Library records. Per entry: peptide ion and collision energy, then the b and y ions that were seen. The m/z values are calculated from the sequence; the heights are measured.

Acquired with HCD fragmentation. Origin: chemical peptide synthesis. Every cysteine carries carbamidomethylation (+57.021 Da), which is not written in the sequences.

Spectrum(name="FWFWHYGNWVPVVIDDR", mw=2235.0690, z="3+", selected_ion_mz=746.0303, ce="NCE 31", mass_to_charge=np.array([1423.637, 1324.569, 1138.489, 1024.446, 967.425, 951.968, 912.515, 813.446, 804.362, 716.394, 712.322, 662.788, 617.325, 569.748, 518.257, 481.223, 456.761, 407.227, 405.173, 334.155, 290.146, 175.119]), abundance=np.array([39, 101, 112, 7, 23, 6, 20, 999, 27, 53, 8, 37, 182, 6, 56, 14, 5, 173, 22, 81, 108, 79]), label=["b10", "b9", "b8", "b7", "b6", "y15++", "y8", "y7", "b5", "y6", "b10++", "b9++", "y5", "b8++", "y4", "b3", "y8++", "y7++", "y3", "b2", "y2", "y1"])

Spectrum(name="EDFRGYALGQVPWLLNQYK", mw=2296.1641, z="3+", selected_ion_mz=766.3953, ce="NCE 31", mass_to_charge=np.array([1236.601, 1160.646, 1137.532, 1061.578, 1009.474, 994.505, 964.525, 952.452, 873.454, 839.368, 778.446, 768.331, 760.370, 665.362, 618.804, 605.268, 580.827, 569.270, 552.278, 548.246, 531.293, 505.241, 476.730, 438.235, 420.188, 310.176, 245.077, 147.113]), abundance=np.array([254, 29, 460, 999, 171, 7, 237, 212, 7, 265, 338, 53, 9, 233, 77, 6, 24, 78, 199, 24, 616, 49, 77, 41, 25, 50, 8, 52]), label=["b11", "y9", "b10", "y8", "b9", "b17++", "y7", "b8", "b15++", "b7", "y6", "b6", "b13++", "y5", "b11++", "b5", "y9++", "b10++", "y4", "b4", "y8++", "b9++", "b8++", "y3", "b7++", "y2", "b2", "y1"])

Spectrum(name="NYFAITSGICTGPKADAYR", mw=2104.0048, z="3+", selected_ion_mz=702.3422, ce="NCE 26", mass_to_charge=np.array([1138.531, 978.500, 914.457, 877.453, 840.922, 820.431, 805.404, 748.862, 710.351, 698.338, 654.822, 626.311, 609.303, 569.769, 496.219, 425.182, 409.219, 278.114, 175.119]), abundance=np.array([59, 70, 853, 97, 902, 49, 693, 999, 20, 357, 256, 78, 30, 87, 224, 450, 72, 415, 53]), label=["y10", "y9", "y17++", "y8", "y16++", "y7", "y15++", "y14++", "b6", "y13++", "y12++", "y11++", "b5", "y10++", "b4", "b3", "y3", "b2", "y1"])

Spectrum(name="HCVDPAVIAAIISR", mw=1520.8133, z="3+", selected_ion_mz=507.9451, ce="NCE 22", mass_to_charge=np.array([1034.509, 963.472, 892.435, 842.546, 779.350, 743.477, 680.282, 630.842, 630.393, 609.245, 574.300, 559.356, 517.758, 512.192, 488.319, 482.239, 446.721, 421.777, 390.179, 375.235, 372.242, 340.645, 315.700, 305.126, 298.097, 262.151, 244.663, 175.119]), abundance=np.array([34, 8, 99, 70, 999, 335, 519, 25, 809, 39, 90, 825, 279, 61, 399, 620, 679, 34, 411, 259, 232, 90, 41, 93, 8, 118, 12, 36]), label=["b10", "b9", "b8", "y8", "b7", "y7", "b6", "b12++", "y6", "b5", "b11++", "y5", "b10++", "b4", "y4", "b9++", "b8++", "y8++", "b7++", "y3", "y7++", "b6++", "y6++", "b5++", "b2", "y2", "y4++", "y1"])

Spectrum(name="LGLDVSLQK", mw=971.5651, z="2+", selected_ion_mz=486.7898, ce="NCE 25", mass_to_charge=np.array([859.488, 826.467, 802.467, 698.408, 689.383, 585.324, 574.356, 498.292, 475.287, 430.248, 401.737, 399.224, 388.255, 345.195, 287.682, 284.197, 275.171, 171.113, 147.113]), abundance=np.array([999, 22, 454, 11, 895, 29, 438, 71, 517, 31, 429, 257, 82, 2, 6, 198, 121, 619, 167]), label=["y8", "b8", "y7", "b7", "y6", "b6", "y5", "b5", "y4", "y8++", "y7++", "b4", "y3", "y6++", "y5++", "b3", "y2", "b2", "y1"])

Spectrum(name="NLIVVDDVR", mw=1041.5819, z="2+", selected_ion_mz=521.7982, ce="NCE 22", mass_to_charge=np.array([928.546, 868.477, 815.462, 769.409, 702.378, 654.382, 603.310, 539.355, 504.241, 464.777, 440.287, 408.235, 389.214, 351.693, 341.218, 274.187, 228.134, 175.119]), abundance=np.array([2, 1, 724, 7, 999, 3, 337, 19, 92, 16, 113, 67, 32, 7, 550, 90, 547, 7]), label=["y8", "b8", "y7", "b7", "y6", "b6", "y5", "b5", "y4", "y8++", "b4", "y7++", "y3", "y6++", "b3", "y2", "b2", "y1"])

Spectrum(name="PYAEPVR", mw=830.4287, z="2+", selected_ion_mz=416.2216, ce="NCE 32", mass_to_charge=np.array([734.383, 571.320, 558.256, 500.283, 461.203, 371.240, 367.695, 332.160, 274.187, 261.123, 175.119]), abundance=np.array([935, 999, 9, 123, 28, 432, 1, 62, 7, 151, 161]), label=["y6", "y5", "b5", "y4", "b4", "y3", "y6++", "b3", "y2", "b2", "y1"])

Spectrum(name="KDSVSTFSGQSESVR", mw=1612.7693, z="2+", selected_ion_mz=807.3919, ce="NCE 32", mass_to_charge=np.array([1485.682, 1370.655, 1184.554, 1097.522, 996.474, 849.406, 765.378, 762.374, 577.294, 430.230, 331.161, 244.129, 175.119]), abundance=np.array([150, 265, 999, 442, 373, 597, 58, 278, 151, 48, 66, 310, 208]), label=["y14", "y13", "y11", "y10", "y9", "y8", "b7", "y7", "y5", "b4", "b3", "b2", "y1"])

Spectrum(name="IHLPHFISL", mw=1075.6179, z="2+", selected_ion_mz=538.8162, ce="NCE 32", mass_to_charge=np.array([963.541, 858.498, 826.482, 745.414, 713.398, 616.345, 598.346, 482.274, 473.269, 429.753, 373.211, 364.234, 332.218, 299.677, 251.150, 219.134, 132.102, 110.071]), abundance=np.array([57, 80, 276, 393, 268, 201, 851, 228, 110, 135, 853, 537, 45, 801, 999, 450, 130, 221]), label=["y8", "b7", "y7", "b6", "y6", "y5", "b5", "y8++", "b8++", "b7++", "b6++", "b3", "y3", "b5++", "b2", "y2", "y1", "Imm-H"])

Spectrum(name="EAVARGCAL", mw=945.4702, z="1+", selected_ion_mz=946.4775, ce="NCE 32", mass_to_charge=np.array([817.435, 815.383, 744.346, 647.329, 584.315, 576.292, 527.294, 371.193, 300.155, 201.087]), abundance=np.array([862, 364, 120, 126, 176, 169, 999, 97, 437, 357]), label=["y8", "b8", "b7", "y6", "b6", "y5", "b5", "b4", "b3", "b2"])

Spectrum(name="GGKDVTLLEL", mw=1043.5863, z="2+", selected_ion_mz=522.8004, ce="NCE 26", mass_to_charge=np.array([913.499, 784.456, 671.372, 588.360, 558.288, 457.241, 392.732, 374.229, 358.172, 336.190, 261.145, 132.102]), abundance=np.array([526, 999, 808, 39, 165, 172, 131, 110, 64, 54, 293, 633]), label=["b9", "b8", "b7", "y5", "b6", "b5", "b8++", "y3", "b4", "b7++", "y2", "y1"])

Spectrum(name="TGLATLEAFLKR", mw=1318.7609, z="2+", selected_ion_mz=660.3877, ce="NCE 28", mass_to_charge=np.array([1218.720, 1161.699, 1145.656, 1048.615, 1017.562, 977.578, 904.477, 876.530, 763.446, 757.409, 686.372, 634.404, 609.864, 581.353, 563.366, 557.329, 524.811, 489.293, 444.245, 438.769, 416.298, 343.198, 303.214, 272.160, 175.119, 159.076]), abundance=np.array([8, 29, 8, 469, 19, 704, 26, 514, 698, 38, 60, 480, 281, 496, 224, 95, 819, 268, 185, 45, 131, 396, 136, 999, 281, 192]), label=["y11", "y10", "b11", "y9", "b10", "y8", "b9", "y7", "y6", "b8", "b7", "y5", "y11++", "y10++", "y4", "b6", "y9++", "y8++", "b5", "y7++", "y3", "b4", "y2", "b3", "y1", "b2"])

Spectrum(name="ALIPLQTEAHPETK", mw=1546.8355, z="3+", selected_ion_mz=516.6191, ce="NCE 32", mass_to_charge=np.array([1250.638, 1153.585, 1040.501, 912.442, 811.394, 682.364, 682.352, 625.822, 611.315, 577.296, 520.754, 474.256, 456.725, 377.203, 341.680, 306.161, 298.213, 248.160, 237.632, 185.128, 147.113]), abundance=np.array([13, 136, 306, 417, 120, 306, 306, 999, 98, 175, 137, 561, 31, 24, 15, 7, 91, 229, 15, 712, 43]), label=["y11", "y10", "y9", "y8", "y7", "y12++", "y6", "y11++", "y5", "y10++", "y9++", "y4", "y8++", "y3", "y6++", "y5++", "b3", "y2", "y4++", "b2", "y1"])